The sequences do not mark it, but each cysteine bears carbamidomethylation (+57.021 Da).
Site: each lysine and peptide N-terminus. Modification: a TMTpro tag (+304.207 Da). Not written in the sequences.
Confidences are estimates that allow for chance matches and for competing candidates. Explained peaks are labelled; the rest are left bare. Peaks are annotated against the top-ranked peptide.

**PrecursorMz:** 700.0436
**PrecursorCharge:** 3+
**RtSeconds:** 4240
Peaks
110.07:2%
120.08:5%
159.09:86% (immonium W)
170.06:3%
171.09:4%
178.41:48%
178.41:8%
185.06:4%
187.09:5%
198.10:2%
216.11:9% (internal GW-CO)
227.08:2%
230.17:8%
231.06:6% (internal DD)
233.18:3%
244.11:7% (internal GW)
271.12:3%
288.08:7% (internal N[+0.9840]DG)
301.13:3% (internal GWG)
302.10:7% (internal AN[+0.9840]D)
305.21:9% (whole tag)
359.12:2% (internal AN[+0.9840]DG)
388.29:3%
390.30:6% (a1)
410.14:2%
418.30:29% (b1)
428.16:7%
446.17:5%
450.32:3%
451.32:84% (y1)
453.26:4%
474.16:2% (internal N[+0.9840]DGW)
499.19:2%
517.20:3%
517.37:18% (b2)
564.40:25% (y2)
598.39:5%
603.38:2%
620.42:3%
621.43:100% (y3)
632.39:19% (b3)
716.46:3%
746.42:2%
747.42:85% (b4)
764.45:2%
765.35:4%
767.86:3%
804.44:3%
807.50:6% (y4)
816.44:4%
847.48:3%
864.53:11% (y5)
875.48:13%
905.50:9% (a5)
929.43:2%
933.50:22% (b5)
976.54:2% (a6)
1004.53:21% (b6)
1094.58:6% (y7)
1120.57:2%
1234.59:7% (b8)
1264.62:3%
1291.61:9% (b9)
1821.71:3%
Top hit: IVDDWAN[+0.9840]DGWGLK 95%
Mods: deamidation on N7
Molecular formula: C84[13C]14H146N18[15N]4O28
Calculated monoisotopic mass: 2097.1028 Da
Precursor error: +2.9 ppm
Matched intensity: 77%
Backbone bonds with an ion: 11 of 12
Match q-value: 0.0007

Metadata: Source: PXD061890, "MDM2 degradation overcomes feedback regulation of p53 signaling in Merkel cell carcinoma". The analysed material came from Homo sapiens. The digesting enzyme was trypsin. Fragmentation by HCD; spectra measured on Orbitrap Fusion Lumos.